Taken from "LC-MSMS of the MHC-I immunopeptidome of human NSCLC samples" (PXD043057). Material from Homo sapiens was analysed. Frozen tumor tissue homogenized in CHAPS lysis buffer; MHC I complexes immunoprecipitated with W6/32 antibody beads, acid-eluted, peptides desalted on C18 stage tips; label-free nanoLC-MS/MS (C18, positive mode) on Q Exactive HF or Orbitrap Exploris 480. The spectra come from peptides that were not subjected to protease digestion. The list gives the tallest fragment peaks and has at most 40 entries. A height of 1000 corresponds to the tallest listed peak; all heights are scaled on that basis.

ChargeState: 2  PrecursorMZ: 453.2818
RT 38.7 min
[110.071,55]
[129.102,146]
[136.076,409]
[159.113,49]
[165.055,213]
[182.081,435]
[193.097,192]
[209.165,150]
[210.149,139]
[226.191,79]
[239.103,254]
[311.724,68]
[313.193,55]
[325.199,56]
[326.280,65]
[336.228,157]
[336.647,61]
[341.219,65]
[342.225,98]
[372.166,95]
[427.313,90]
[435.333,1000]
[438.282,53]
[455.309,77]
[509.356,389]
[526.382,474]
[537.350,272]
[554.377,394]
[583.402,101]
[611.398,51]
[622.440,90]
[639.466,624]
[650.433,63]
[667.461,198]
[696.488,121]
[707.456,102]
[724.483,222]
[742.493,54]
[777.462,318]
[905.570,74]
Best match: KGRIVLGY - 0.99
Formula: C42H72N12O10; Calculated mass: 904.5494 Da; Cleavages seen: 6 of 7; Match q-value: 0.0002; Taxon: Homo sapiens
Peaks accounted for: 136.076 Imm-Y, 182.081 y1, 239.103 y2, 325.199 b3-NH3, 342.225 b3, 427.313 a4, 438.282 b4-NH3, 455.309 b4, 526.382 a5, 537.350 b5-NH3, 554.377 b5, 639.466 a6, 650.433 b6-NH3, 667.461 b6, 696.488 a7, 707.456 b7-NH3, 724.483 b7, 777.462 y7